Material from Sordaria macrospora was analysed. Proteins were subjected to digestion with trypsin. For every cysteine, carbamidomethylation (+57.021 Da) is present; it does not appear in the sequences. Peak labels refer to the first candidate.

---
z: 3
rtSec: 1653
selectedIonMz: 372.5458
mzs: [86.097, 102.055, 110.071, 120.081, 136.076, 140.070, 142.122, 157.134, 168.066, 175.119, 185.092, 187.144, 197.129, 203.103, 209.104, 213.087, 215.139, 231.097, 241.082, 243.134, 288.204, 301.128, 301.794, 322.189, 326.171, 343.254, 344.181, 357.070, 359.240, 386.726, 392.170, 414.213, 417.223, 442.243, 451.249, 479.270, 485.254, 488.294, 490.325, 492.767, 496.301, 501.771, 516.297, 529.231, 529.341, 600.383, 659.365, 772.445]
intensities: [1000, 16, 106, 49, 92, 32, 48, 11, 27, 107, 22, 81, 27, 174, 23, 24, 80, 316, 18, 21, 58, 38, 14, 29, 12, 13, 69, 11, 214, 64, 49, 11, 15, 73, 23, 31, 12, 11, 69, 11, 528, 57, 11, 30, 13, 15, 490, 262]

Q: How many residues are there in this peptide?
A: The peptide is 9 residues long.

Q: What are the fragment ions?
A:
* 86.097 = imm(L/I)
* 102.055 = imm(E)
* 110.071 = imm(H)
* 136.076 = imm(Y)
* 175.119 = y1
* 187.144 = a2
* 197.129 = b2-H2O
* 203.103 = internal-TE-CO
* 209.104 = internal-HA
* 213.087 = internal-TE-H2O
* 215.139 = b2
* 231.097 = internal-TE
* 243.134 = internal-EL
* 288.204 = y2
* 301.128 = internal-YH
* 322.189 = internal-HAI
* 326.171 = b3-H2O
* 344.181 = b3
* 359.240 = y3
* 386.726 = y6 2+
* 414.213 = internal-LYH
* 442.243 = y7-H2O 2+
* 451.249 = y7 2+
* 479.270 = y4-NH3
* 485.254 = internal-LYHA
* 492.767 = y8-H2O 2+
* 496.301 = y4
* 501.771 = y8 2+
* 659.365 = y5
* 772.445 = y6

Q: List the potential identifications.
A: ITELYHAIR (99%)

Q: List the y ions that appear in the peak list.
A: y1, y2, y3, y4, y5, y6, y7 and y8.